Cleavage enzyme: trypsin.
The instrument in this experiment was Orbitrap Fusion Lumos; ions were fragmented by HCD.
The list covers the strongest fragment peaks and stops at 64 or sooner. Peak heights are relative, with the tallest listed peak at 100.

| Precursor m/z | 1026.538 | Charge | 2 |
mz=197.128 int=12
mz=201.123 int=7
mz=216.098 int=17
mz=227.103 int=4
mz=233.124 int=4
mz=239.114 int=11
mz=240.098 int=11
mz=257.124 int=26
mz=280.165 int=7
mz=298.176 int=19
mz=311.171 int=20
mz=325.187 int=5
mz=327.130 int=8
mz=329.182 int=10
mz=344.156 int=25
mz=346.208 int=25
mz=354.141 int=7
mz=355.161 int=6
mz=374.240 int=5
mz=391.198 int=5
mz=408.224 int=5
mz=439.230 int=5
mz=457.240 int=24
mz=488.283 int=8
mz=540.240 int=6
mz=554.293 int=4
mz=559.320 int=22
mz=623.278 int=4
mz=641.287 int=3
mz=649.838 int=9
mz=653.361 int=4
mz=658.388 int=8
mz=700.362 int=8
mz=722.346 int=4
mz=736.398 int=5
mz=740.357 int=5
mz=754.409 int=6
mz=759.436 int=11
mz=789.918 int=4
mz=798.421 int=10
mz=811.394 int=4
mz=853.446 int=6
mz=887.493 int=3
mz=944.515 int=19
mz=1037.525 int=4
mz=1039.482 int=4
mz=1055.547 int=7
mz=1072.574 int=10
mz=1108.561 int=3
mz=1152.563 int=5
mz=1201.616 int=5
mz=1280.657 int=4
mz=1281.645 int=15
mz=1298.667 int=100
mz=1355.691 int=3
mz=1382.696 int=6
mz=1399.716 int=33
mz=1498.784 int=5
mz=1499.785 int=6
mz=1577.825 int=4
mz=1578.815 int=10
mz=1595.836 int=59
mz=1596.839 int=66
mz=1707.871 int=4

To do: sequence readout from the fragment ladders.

The precursor has m/z 1026.538 and charge 2+, which gives a neutral mass of 2051.061 Da.

y series from the C-terminal end, starting value H2O + H+ (19.018):
y ion 374.240: +355.222 = an unresolved gap
y ion 488.283: +114.043 = N
y ion 559.320: +71.037 = A
y ion 658.388: +99.068 = V
y ion 759.436: +101.048 = T
y ion 887.493: +128.057 = Q
y ion 944.515: +57.022 = G
y ion 1072.574: +128.059 = Q
y ion 1201.616: +129.042 = E
y ion 1298.667: +97.051 = P
y ion 1399.716: +101.049 = T
y ion 1498.784: +99.068 = V
y ion 1595.836: +97.052 = P
Whole peptide (MH+) minus the last y ion: 456.23 = an unresolved gap

b series, read from the N-terminus, starting from a proton (1.007):
b2 201.123: +200.116 = a mass that would fit L/I + S, or T + V
b3 329.182: +128.059 = Q
b4 457.240: +128.058 = Q
b5 554.293: +97.053 = P
b6 653.361: +99.068 = V
b7 754.409: +101.048 = T
b ion 1108.561: +354.152 = an unresolved gap

These singly charged ions give only part of the sequence: {200.116}QQPVTPEQGQTVAN{355.222}.

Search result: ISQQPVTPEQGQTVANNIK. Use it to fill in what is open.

IS accounts for the 200.116 gap (calc. 200.116).
NIK accounts for the 355.222 gap (calc. 355.222).
The whole peptide comes to 2051.065 Da, against 2051.061 measured.

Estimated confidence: secure, 99%
Annotation:
internal-PV 197.128
b2 201.123
internal-SQ 216.098
internal-PE 227.103
internal-QQ 257.124
internal-PVT-H2O 280.165
internal-PVT 298.176
b3-H2O 311.171
internal-QPV 325.187
b3 329.182
internal-SQQ 344.156
internal-PEQ 355.161
y3 374.240
b4-H2O 439.230
b4 457.240
y4 488.283
internal-PEQGQ 540.240
b5 554.293
y5 559.320
internal-PEQGQT 641.287
y12^2 649.838
b6 653.361
y6 658.388
y13^2 700.362
b7-H2O 736.398
b7 754.409
y7 759.436
y15^2 798.421
y16-H2O^2 853.446
y8 887.493
y9 944.515
y10-NH3 1055.547
y10 1072.574
b10 1108.561
y11 1201.616
y12-H2O 1280.657
y12-NH3 1281.645
y12 1298.667
y13-NH3 1382.696
y13 1399.716
y14 1498.784
y14 iso1 1499.785
y15-H2O 1577.825
y15-NH3 1578.815
y15 1595.836
y15 iso1 1596.839